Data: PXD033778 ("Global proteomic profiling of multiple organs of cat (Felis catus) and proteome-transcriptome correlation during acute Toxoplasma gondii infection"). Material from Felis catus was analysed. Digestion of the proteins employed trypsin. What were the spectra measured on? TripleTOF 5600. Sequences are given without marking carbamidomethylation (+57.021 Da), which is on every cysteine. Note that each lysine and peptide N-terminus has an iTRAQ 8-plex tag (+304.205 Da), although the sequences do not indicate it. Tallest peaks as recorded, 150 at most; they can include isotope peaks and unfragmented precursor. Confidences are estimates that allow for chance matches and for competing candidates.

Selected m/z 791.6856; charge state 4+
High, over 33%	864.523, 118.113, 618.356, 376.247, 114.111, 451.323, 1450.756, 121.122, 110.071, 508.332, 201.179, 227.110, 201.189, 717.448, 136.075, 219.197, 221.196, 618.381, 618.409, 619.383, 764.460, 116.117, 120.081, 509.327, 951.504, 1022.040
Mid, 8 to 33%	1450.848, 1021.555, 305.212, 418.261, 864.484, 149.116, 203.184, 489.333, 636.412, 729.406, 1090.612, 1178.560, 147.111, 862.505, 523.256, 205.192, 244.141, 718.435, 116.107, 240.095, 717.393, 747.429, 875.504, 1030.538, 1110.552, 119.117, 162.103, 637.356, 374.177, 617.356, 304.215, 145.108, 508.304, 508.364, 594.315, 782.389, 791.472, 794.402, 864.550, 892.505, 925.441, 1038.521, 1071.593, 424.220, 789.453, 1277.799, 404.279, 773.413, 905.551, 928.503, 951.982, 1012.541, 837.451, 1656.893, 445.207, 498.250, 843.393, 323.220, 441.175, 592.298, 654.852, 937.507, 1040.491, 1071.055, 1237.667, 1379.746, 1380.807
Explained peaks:
y1 451.323
y2 508.332
y4 764.460
y5 892.505
y15²⁺ 928.503
b1 376.247
b2 489.333
b3 618.381
b4 717.448
b5 864.523
b7 1090.612
b8 1237.667
b10 1379.746
b11 1450.756
b15²⁺ 951.504
b17²⁺ 1030.538
y3-NH3 619.383
y4-NH3 747.429
y5-NH3 875.504
b13-H2O 1656.893
b17-H2O²⁺ 1021.555
b17-NH3²⁺ 1022.040
b18-H2O²⁺ 1071.055
internal PEFA 445.207
imm H 110.071
tag ion 305.212
tag reporter 114.111
tag reporter 116.107
tag reporter 116.117
tag reporter 118.113
tag reporter 119.117
tag reporter 121.122
Suggested sequence: ALEVFPEFAAAHSNLASVLQQQGK
Assignment confidence: almost certain, 99%
Other possibilities: none
Precursor error: -4.9 ppm | Explained intensity: 46% | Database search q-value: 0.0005 | Protein's organism: Felis catus | Precursor neutral mass: 3162.713 Da | Order not fixed by the main ion series: P6-E7, H12-L15, A16-S17, V18-L19